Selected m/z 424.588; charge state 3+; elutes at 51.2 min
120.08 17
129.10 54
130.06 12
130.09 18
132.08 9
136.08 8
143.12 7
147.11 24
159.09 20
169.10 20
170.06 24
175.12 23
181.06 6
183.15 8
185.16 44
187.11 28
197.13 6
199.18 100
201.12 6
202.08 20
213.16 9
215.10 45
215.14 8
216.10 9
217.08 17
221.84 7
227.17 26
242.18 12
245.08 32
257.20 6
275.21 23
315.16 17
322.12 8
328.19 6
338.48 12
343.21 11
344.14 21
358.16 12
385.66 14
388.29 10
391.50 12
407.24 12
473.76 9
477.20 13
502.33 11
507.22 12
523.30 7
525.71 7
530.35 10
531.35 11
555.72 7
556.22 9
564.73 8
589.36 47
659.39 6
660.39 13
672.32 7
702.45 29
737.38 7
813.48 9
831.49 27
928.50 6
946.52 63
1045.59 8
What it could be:
1. IIVDELSNLKK (99%)
Chemical formula: C57H102N14O18
Calculated mass: 1270.7497 Da
Share of listed intensity explained: 49%
Bond coverage: 9 of 10
Organism: Mus musculus
Measured neutral mass: 1270.742 Da
Assigned peaks: y1 = 147.11, y2 = 275.21, y3 = 388.29, y4 = 502.33, y5 = 589.36, y6 = 702.45, y7 = 831.49, y8 = 946.52, y8++ = 473.76, y9 = 1045.59, y9++ = 523.30, b2 = 227.17, y1-H2O = 129.10, y1-NH3 = 130.09, y2-H2O = 257.20, y7-H2O = 813.48, y7-H2O++ = 407.24, y8-H2O = 928.50, a2 = 199.18, internal LSN = 315.16, internal IVD = 328.19, internal VDE = 344.14, internal DEL = 358.16

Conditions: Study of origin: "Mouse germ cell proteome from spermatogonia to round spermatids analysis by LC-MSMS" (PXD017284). Biological source: Mus musculus. Recorded for this sample: material: male germ cells; fraction: fraction 3. The peptides result from digestion with trypsin. Recorded with HCD fragmentation (instrument: Q Exactive HF).